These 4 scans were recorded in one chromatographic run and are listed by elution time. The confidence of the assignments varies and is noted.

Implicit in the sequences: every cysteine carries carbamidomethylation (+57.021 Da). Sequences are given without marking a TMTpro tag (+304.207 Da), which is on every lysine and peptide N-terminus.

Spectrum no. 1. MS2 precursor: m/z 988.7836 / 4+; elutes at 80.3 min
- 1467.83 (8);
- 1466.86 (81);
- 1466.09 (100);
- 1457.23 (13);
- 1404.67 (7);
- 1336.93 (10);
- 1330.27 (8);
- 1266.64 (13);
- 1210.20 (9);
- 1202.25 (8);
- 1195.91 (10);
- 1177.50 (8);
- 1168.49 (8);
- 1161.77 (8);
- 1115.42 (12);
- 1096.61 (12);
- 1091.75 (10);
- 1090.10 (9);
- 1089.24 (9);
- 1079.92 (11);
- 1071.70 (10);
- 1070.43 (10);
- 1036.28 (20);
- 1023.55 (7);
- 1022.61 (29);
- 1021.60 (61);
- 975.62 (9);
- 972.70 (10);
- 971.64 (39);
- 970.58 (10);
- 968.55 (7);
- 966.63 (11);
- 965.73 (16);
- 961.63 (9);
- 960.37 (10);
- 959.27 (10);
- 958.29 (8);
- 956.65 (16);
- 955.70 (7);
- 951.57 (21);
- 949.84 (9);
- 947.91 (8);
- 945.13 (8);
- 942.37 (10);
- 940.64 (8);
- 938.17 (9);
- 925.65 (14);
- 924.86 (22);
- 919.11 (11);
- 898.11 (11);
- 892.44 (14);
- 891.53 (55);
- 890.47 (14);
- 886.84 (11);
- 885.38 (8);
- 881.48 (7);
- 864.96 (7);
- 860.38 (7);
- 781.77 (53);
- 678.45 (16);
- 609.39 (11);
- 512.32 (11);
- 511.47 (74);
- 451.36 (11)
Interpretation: FSGFGSGAGGKPLEGLSN(deam)GNNITSAPPFASAK as its M+1 isotope
Confidence in the match: tentative
Could also be: FSGFGSGAGGKPLEGLSNGNN(deam)ITSAPPFASAK as its M+1 isotope [doubtful]; FSGFGSGAGGKPLEGLSNGN(deam)NITSAPPFASAK as its M+1 isotope [doubtful]
Peak assignments, taking the likeliest candidate:
- 1467.83 (8) ?;
- 1466.86 (81) ?;
- 1466.09 (100) b25^2+;
- 1457.23 (13) ?;
- 1404.67 (7) ?;
- 1336.93 (10) ?;
- 1330.27 (8) ?;
- 1266.64 (13) ?;
- 1210.20 (9) ?;
- 1202.25 (8) ?;
- 1195.91 (10) y21^2+;
- 1177.50 (8) ?;
- 1168.49 (8) ?;
- 1161.77 (8) ?;
- 1115.42 (12) ?;
- 1096.61 (12) ?;
- 1091.75 (10) ?;
- 1090.10 (9) ?;
- 1089.24 (9) ?;
- 1079.92 (11) b17^2+;
- 1071.70 (10) ?;
- 1070.43 (10) y28^3+ or b17-18^2+;
- 1036.28 (20) b16^2+;
- 1023.55 (7) ?;
- 1022.61 (29) y7 M+1;
- 1021.60 (61) y7;
- 975.62 (9) ?;
- 972.70 (10) ?;
- 971.64 (39) ?;
- 970.58 (10) ?;
- 968.55 (7) ?;
- 966.63 (11) ?;
- 965.73 (16) ?;
- 961.63 (9) ?;
- 960.37 (10) ?;
- 959.27 (10) ?;
- 958.29 (8) ?;
- 956.65 (16) ?;
- 955.70 (7) ?;
- 951.57 (21) ?;
- 949.84 (9) ?;
- 947.91 (8) ?;
- 945.13 (8) ?;
- 942.37 (10) ?;
- 940.64 (8) ?;
- 938.17 (9) ?;
- 925.65 (14) ?;
- 924.86 (22) ?;
- 919.11 (11) ?;
- 898.11 (11) ?;
- 892.44 (14) ?;
- 891.53 (55) ?;
- 890.47 (14) ?;
- 886.84 (11) b13^2+;
- 885.38 (8) ?;
- 881.48 (7) ?;
- 864.96 (7) ?;
- 860.38 (7) ?;
- 781.77 (53) b11^2+;
- 678.45 (16) ?;
- 609.39 (11) y3;
- 512.32 (11) ?;
- 511.47 (74) a2 or y7^2+;
- 451.36 (11) y1

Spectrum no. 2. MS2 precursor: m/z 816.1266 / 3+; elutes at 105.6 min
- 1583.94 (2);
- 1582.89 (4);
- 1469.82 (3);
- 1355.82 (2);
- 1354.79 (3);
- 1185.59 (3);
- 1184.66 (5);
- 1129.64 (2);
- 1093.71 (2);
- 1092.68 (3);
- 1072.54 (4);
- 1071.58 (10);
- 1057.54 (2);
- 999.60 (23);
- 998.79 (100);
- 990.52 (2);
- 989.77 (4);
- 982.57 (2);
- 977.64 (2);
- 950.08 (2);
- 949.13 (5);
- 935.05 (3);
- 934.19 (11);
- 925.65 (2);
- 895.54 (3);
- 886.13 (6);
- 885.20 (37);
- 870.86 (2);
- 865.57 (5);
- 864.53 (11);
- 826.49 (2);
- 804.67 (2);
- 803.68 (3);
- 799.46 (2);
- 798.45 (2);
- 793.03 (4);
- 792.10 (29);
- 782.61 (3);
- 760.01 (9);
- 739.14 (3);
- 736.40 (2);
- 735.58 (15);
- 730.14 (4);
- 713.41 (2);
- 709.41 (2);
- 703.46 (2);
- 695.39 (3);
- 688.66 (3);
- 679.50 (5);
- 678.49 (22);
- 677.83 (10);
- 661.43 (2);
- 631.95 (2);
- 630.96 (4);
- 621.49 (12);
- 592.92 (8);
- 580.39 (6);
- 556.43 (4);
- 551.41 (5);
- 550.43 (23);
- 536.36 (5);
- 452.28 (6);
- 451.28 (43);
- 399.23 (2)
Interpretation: AYDNFGVLGLDLWQVK
Confidence in the match: confident
Could also be: none in contention
Chemical formula: C103[13C]14H178N22[15N]4O30 | Monoisotopic mass: 2445.3553 Da | Error: +1.1 ppm | Organism: Homo sapiens | Residues the ladder does not order: A1-V7
Peak assignments:
- 1583.94 (2) b12 M+1;
- 1582.89 (4) b12;
- 1469.82 (3) b11;
- 1355.82 (2) b10 M+1;
- 1354.79 (3) b10;
- 1185.59 (3) b8 M+1;
- 1184.66 (5) b8;
- 1129.64 (2) ?;
- 1093.71 (2) y6 M+1;
- 1092.68 (3) y6;
- 1072.54 (4) b7 M+1;
- 1071.58 (10) b7;
- 1057.54 (2) ?;
- 999.60 (23) ?;
- 998.79 (100) b15^2+;
- 990.52 (2) ?;
- 989.77 (4) ?;
- 982.57 (2) ?;
- 977.64 (2) y5;
- 950.08 (2) ?;
- 949.13 (5) b14^2+;
- 935.05 (3) ?;
- 934.19 (11) ?;
- 925.65 (2) ?;
- 895.54 (3) ?;
- 886.13 (6) ?;
- 885.20 (37) b13^2+;
- 870.86 (2) ?;
- 865.57 (5) y4 M+1;
- 864.53 (11) y4;
- 826.49 (2) ?;
- 804.67 (2) ?;
- 803.68 (3) ?;
- 799.46 (2) ?;
- 798.45 (2) ?;
- 793.03 (4) ?;
- 792.10 (29) b12^2+;
- 782.61 (3) ?;
- 760.01 (9) ?;
- 739.14 (3) ?;
- 736.40 (2) ?;
- 735.58 (15) b11^2+;
- 730.14 (4) ?;
- 713.41 (2) ?;
- 709.41 (2) ?;
- 703.46 (2) ?;
- 695.39 (3) ?;
- 688.66 (3) y9^2+;
- 679.50 (5) ?;
- 678.49 (22) y3;
- 677.83 (10) b10^2+;
- 661.43 (2) ?;
- 631.95 (2) ?;
- 630.96 (4) ?;
- 621.49 (12) b9^2+;
- 592.92 (8) b8^2+;
- 580.39 (6) ?;
- 556.43 (4) ?;
- 551.41 (5) y2 M+1;
- 550.43 (23) y2;
- 536.36 (5) ?;
- 452.28 (6) y1 M+1;
- 451.28 (43) y1;
- 399.23 (2) ?

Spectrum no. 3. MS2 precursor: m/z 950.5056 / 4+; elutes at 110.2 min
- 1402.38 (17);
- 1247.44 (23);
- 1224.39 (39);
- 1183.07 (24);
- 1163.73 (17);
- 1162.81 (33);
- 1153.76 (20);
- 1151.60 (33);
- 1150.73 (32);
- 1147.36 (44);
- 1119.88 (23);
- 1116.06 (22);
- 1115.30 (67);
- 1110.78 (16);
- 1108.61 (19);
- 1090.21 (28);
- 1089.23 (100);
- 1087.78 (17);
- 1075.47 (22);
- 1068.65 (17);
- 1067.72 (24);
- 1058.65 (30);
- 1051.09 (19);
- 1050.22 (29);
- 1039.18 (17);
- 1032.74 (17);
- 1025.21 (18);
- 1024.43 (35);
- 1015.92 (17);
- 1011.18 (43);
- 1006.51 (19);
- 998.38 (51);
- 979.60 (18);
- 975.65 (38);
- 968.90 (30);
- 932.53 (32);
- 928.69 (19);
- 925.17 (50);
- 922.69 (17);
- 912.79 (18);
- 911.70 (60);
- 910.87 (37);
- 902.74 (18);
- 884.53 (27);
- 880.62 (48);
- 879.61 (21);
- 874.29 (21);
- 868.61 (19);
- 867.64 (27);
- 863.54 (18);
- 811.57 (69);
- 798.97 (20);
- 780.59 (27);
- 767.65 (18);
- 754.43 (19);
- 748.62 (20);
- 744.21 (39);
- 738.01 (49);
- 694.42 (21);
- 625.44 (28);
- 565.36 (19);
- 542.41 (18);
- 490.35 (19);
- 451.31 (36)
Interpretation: LLGIHCQNAALTEMCLVAFGNLAELESSK as its M+1 isotope
Confidence in the match: confident
Could also be: none in contention
Chemical formula: C153[13C]14H275N39[15N]4O50S3 | Monoisotopic mass: 3796.9811 Da | Organism: Homo sapiens | Residues the ladder does not order: L1-C6, Q7-L11, M14-V17, G20-L22, A23-E24
Peak assignments:
- 1402.38 (17) ?;
- 1247.44 (23) ?;
- 1224.39 (39) b19^2+;
- 1183.07 (24) ?;
- 1163.73 (17) ?;
- 1162.81 (33) ?;
- 1153.76 (20) ?;
- 1151.60 (33) ?;
- 1150.73 (32) b18^2+;
- 1147.36 (44) ?;
- 1119.88 (23) ?;
- 1116.06 (22) ?;
- 1115.30 (67) b17^2+;
- 1110.78 (16) ?;
- 1108.61 (19) b7-18;
- 1090.21 (28) ?;
- 1089.23 (100) ?;
- 1087.78 (17) ?;
- 1075.47 (22) ?;
- 1068.65 (17) y7 M+1;
- 1067.72 (24) y7;
- 1058.65 (30) ?;
- 1051.09 (19) ?;
- 1050.22 (29) ?;
- 1039.18 (17) ?;
- 1032.74 (17) ?;
- 1025.21 (18) ?;
- 1024.43 (35) ?;
- 1015.92 (17) ?;
- 1011.18 (43) ?;
- 1006.51 (19) ?;
- 998.38 (51) b6;
- 979.60 (18) y6-17;
- 975.65 (38) ?;
- 968.90 (30) ?;
- 932.53 (32) ?;
- 928.69 (19) ?;
- 925.17 (50) ?;
- 922.69 (17) ?;
- 912.79 (18) ?;
- 911.70 (60) ?;
- 910.87 (37) ?;
- 902.74 (18) ?;
- 884.53 (27) ?;
- 880.62 (48) ?;
- 879.61 (21) ?;
- 874.29 (21) ?;
- 868.61 (19) y5 M+1;
- 867.64 (27) y5;
- 863.54 (18) b13^2+;
- 811.57 (69) ?;
- 798.97 (20) b12^2+;
- 780.59 (27) ?;
- 767.65 (18) ?;
- 754.43 (19) y4;
- 748.62 (20) b11^2+;
- 744.21 (39) ?;
- 738.01 (49) ?;
- 694.42 (21) ?;
- 625.44 (28) y3;
- 565.36 (19) ?;
- 542.41 (18) ?;
- 490.35 (19) ?;
- 451.31 (36) y1

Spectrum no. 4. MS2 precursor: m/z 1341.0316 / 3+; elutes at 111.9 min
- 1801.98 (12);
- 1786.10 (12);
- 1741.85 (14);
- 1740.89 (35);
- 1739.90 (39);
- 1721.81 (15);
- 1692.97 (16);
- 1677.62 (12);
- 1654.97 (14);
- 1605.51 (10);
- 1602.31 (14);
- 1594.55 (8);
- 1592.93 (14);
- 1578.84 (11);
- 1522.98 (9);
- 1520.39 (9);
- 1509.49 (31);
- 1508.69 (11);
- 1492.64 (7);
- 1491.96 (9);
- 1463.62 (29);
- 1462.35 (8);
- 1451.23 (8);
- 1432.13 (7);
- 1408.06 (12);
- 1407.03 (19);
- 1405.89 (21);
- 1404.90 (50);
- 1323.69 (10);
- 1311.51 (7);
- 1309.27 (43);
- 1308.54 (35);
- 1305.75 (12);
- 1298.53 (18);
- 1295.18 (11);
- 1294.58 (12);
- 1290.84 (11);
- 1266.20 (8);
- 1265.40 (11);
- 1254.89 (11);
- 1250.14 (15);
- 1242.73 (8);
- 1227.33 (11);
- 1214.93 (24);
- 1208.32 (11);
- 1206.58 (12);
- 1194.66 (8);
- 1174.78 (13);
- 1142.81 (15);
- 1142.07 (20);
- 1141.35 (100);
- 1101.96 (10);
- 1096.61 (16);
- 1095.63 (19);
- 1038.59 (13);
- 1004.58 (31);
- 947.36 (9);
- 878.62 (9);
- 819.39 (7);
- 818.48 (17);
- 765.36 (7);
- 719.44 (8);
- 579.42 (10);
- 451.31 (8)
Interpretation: IWDVSVN(deam)SVVSTFPM(ox)GSTVLDQQLGCLWQK as its M+1 isotope
Confidence in the match: fairly confident
Could also be: none in contention
Chemical formula: C168[13C]14H285N39[15N]4O54S2 | Monoisotopic mass: 4019.0670 Da | Organism: Homo sapiens | Residues the ladder does not order: W2-D3, S5-V6, P14-V19, L20-L24
Peak assignments:
- 1801.98 (12) y29^2+;
- 1786.10 (12) ?;
- 1741.85 (14) ?;
- 1740.89 (35) b13 M+1;
- 1739.90 (39) b13;
- 1721.81 (15) ?;
- 1692.97 (16) y11;
- 1677.62 (12) ?;
- 1654.97 (14) ?;
- 1605.51 (10) ?;
- 1602.31 (14) ?;
- 1594.55 (8) ?;
- 1592.93 (14) b12;
- 1578.84 (11) ?;
- 1522.98 (9) ?;
- 1520.39 (9) ?;
- 1509.49 (31) ?;
- 1508.69 (11) y24^2+;
- 1492.64 (7) ?;
- 1491.96 (9) b25^2+ or b11;
- 1463.62 (29) b24^2+;
- 1462.35 (8) ?;
- 1451.23 (8) y23^2+;
- 1432.13 (7) ?;
- 1408.06 (12) ?;
- 1407.03 (19) ?;
- 1405.89 (21) b10 M+1;
- 1404.90 (50) b10;
- 1323.69 (10) ?;
- 1311.51 (7) ?;
- 1309.27 (43) ?;
- 1308.54 (35) y20^2+;
- 1305.75 (12) b9;
- 1298.53 (18) ?;
- 1295.18 (11) ?;
- 1294.58 (12) ?;
- 1290.84 (11) ?;
- 1266.20 (8) ?;
- 1265.40 (11) y19^2+;
- 1254.89 (11) ?;
- 1250.14 (15) ?;
- 1242.73 (8) ?;
- 1227.33 (11) ?;
- 1214.93 (24) y18^2+;
- 1208.32 (11) ?;
- 1206.58 (12) b8;
- 1194.66 (8) ?;
- 1174.78 (13) ?;
- 1142.81 (15) ?;
- 1142.07 (20) ?;
- 1141.35 (100) y17^2+;
- 1101.96 (10) ?;
- 1096.61 (16) y6 M+1;
- 1095.63 (19) y6;
- 1038.59 (13) y5;
- 1004.58 (31) b6;
- 947.36 (9) ?;
- 878.62 (9) y4;
- 819.39 (7) b4 M+1;
- 818.48 (17) b4;
- 765.36 (7) y3;
- 719.44 (8) b3;
- 579.42 (10) y2;
- 451.31 (8) y1

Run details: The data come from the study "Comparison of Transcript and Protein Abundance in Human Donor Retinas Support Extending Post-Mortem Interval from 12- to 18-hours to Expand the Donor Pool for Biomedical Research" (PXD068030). Sample source (organism): Homo sapiens. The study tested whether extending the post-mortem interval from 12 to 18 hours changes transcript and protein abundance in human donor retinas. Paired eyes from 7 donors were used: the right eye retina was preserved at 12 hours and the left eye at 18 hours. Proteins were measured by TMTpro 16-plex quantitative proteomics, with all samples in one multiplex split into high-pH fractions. Recorded for this sample: material: retina (macular punch inferior to fovea); mixed in multiplex: post-mortem interval 12 h and 18 h, 7 donors; fraction: high pH fraction 33% acetonitrile. Proteolysis was carried out with trypsin. Instrument: Orbitrap Eclipse (fragmentation by CID). Fragments were measured at unit resolution, so match them within 0.5 m/z.